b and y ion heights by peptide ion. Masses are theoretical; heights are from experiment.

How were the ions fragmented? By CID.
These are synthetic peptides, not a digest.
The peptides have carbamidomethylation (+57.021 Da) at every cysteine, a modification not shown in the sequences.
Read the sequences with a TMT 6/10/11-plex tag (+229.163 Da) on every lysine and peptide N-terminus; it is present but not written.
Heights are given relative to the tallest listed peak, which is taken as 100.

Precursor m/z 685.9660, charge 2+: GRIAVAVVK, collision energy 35
287.192 2 b1
314.211 1 b4(2+)
323.228 1 y4(2+)
376.276 100 y1
399.263 6 b6(2+)
408.281 1 y6(2+)
443.293 29 b2
448.798 8 b7(2+)
464.823 4 y7(2+)
475.344 45 y2
498.332 12 b8(2+)
542.874 12 y8(2+)
556.377 13 b3
574.413 21 y3
627.414 21 b4
645.450 49 y4
726.482 15 b5
744.518 18 y5
797.519 15 b6
815.555 30 y6
896.588 34 b7
928.639 40 y7
995.656 56 b8
1084.740 2 y8

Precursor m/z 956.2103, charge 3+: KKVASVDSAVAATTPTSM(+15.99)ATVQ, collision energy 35
557.899 3 b4(2+)
587.428 13 b1
650.950 5 b6(2+)
652.297 5 y6
708.463 33 b7(2+)
751.979 5 b8(2+)
753.345 5 y7
787.498 26 b9(2+)
837.032 56 b10(2+)
850.398 36 y8
872.550 62 b11(2+)
908.069 67 b12(2+)
944.686 8 b2
958.593 10 b13(2+)
1009.117 100 b14(2+)
1052.493 5 y10
1108.167 23 b16(2+)
1123.530 5 y11
1151.683 15 b17(2+)
1194.567 8 y12
1225.201 21 b18(2+)
1260.719 33 b19(2+)
1311.243 36 b20(2+)
1360.777 21 b21(2+)

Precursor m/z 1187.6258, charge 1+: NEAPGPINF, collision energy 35
344.213 5 b1
473.256 41 b2
490.266 5 y4
544.293 82 b3
547.287 3 y5
641.346 6 b4
644.340 100 y6
698.367 19 b5
715.377 20 y7
795.420 3 b6
908.504 47 b7
1022.547 55 b8

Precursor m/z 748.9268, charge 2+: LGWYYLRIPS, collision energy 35
316.187 1 y3
343.254 7 b1
400.276 6 b2
472.288 3 y4
577.803 10 y9(2+)
585.372 4 y5
586.355 13 b3
591.337 100 b7(2+)
647.879 30 b8(2+)
696.406 19 b9(2+)
911.499 12 y7
912.482 20 b5
1025.566 10 b6
1097.578 5 y8
1154.599 21 y9
1181.667 2 b7
1294.751 3 b8

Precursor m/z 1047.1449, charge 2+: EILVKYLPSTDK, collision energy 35
359.213 8 b1
376.276 38 y1
472.297 13 b2
491.303 4 y2
585.381 19 b3
592.350 5 y3
602.889 5 b6(2+)
659.431 7 b7(2+)
679.382 5 y4
684.449 18 b4
705.424 9 y8(2+)
707.957 2 b8(2+)
751.473 1 b9(2+)
754.958 9 y9(2+)
776.435 100 y5
801.997 1 b10(2+)
811.500 10 y10(2+)
859.511 22 b11(2+)
868.042 26 y11(2+)
889.519 26 y6
1041.707 1 b5
1052.583 11 y7
1204.771 39 b6
1317.855 86 b7
1409.840 26 y8
1501.939 4 b9
1508.909 12 y9
1602.987 2 b10
1621.993 11 y10
1718.014 50 b11
1735.077 5 y11

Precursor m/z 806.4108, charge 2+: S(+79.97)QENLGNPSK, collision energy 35
376.276 22 y1
397.169 11 b1
463.308 6 y2
525.227 3 b2
544.301 1 y8(2+)
560.361 100 y3
608.330 2 y9(2+)
654.270 20 b3
674.403 19 y4
731.425 55 y5
768.313 17 b4
844.509 20 y6
881.397 26 b5
938.418 11 b6
958.552 33 y7
1052.461 55 b7
1087.594 10 y8
1149.514 1 b8
1215.653 20 y9
1236.546 2 b9

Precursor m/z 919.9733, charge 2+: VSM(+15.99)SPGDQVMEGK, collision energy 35
329.239 31 b1
376.276 51 y1
416.271 22 b2
433.297 94 y2
518.271 8 y7(2+)
546.781 2 y8(2+)
562.340 33 y3
563.306 31 b3
650.338 51 b4
693.380 55 y4
747.391 12 b5
792.449 20 y5
804.412 35 b6
1035.534 24 y7
1047.498 10 b8
1092.556 18 y8
1146.566 20 b9
1189.608 100 y9
1276.641 35 y10
1277.607 35 b10
1406.649 41 b11
1423.676 8 y11
1463.671 24 b12
1510.708 29 y12

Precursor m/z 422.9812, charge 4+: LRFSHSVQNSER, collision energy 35
175.119 9 y1
250.181 2 b2(2+)
253.122 2 y4(2+)
290.843 7 b5(3+)
304.162 9 y2
317.151 19 y5(2+)
319.490 27 y8(3+)
343.254 100 b1
352.877 38 b7(3+)
366.685 2 y6(2+)
367.232 2 b4(2+)
391.194 23 y3
395.563 97 b8(3+)
397.523 2 y10(3+)
410.201 20 y7(2+)
433.577 11 b9(3+)
435.761 28 b5(2+)
462.588 9 b10(3+)
478.731 4 y8(2+)
479.277 81 b6(2+)
505.237 60 y4
528.811 76 b7(2+)
592.841 20 b8(2+)
633.295 55 y5
649.862 4 b9(2+)

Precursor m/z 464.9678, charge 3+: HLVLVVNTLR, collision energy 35
175.119 7 y1
240.660 5 b2(2+)
288.203 5 y2
290.194 36 b3(2+)
301.685 10 y5(2+)
346.736 97 b4(2+)
351.219 9 y6(2+)
367.229 19 b1
389.251 14 y3
396.271 79 b5(2+)
407.761 23 y7(2+)
445.805 64 b6(2+)
457.295 3 y8(2+)
480.313 30 b2
503.294 81 y4
513.837 3 y9(2+)
553.350 10 b8(2+)
579.382 67 b3
602.362 100 y5
609.892 8 b9(2+)
692.466 38 b4
701.430 45 y6
791.534 16 b5
814.515 35 y7

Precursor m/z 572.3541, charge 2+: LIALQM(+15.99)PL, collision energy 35
229.155 49 y2
343.254 1 b1
376.190 14 y3
456.338 6 b2
504.249 6 y4
527.375 4 b3
617.333 2 y5
640.460 9 b4
688.370 5 y6
768.518 20 b5
801.454 1 y7
915.553 100 b6

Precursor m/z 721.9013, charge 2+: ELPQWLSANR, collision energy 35
289.162 6 y2
359.213 56 b1
360.199 8 y3
373.701 1 y6(2+)
437.730 1 y7(2+)
447.231 11 y4
472.297 46 b2
486.257 4 y8(2+)
560.315 8 y5
569.350 4 b3
697.408 27 b4
746.394 10 y6
874.453 5 y7
883.488 20 b5
971.506 100 y8
996.572 23 b6
1083.604 8 b7
1084.590 39 y9
1154.641 6 b8
1268.684 20 b9

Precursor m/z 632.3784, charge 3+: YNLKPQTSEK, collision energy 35
376.276 35 y1
393.234 11 b1
459.758 9 y6(2+)
489.313 100 b4(2+)
505.318 11 y2
507.276 11 b2
537.839 7 b5(2+)
592.350 30 y3
601.869 44 b6(2+)
620.361 37 b3
638.387 18 y7(2+)
652.392 19 b7(2+)
693.398 19 y4
694.929 14 y8(2+)
695.908 9 b8(2+)
751.951 35 y9(2+)
760.430 19 b9(2+)
821.457 9 y5
918.509 65 y6
977.618 11 b4